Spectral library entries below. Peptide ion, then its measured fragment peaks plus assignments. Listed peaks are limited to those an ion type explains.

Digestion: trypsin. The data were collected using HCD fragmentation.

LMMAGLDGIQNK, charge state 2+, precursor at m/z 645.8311
129.102 17 y1-H2O+
147.113 6 y1+
175.090 11 int(MA-CO)
203.085 10 int(MA)
217.137 95 a2+
235.093 7 int(MM-CO)
242.150 4 int(IQ)
244.129 4 y2-NH3+
245.132 85 b2+
260.106 9 int(MAG)
261.156 13 y2+
263.088 7 int(MM)
286.140 4 int(GLD)
334.125 6 int(MMA)
357.177 5 int(AGLD)
371.204 11 y3-H2O+
372.188 18 y3-NH3+
376.172 18 b3+
389.214 20 y3+
414.198 5 int(DGIQ)
502.299 5 y4+
523.769 4 y10++
559.320 42 y5+
674.346 39 y6+
787.430 15 y7+
827.426 5 y8-NH3+
844.452 97 y8+
898.467 5 y9-NH3+
915.488 96 y9+
1029.504 6 y10-NH3+
1046.529 100 y10+
1177.569 13 y11+
Posterior probability: 99%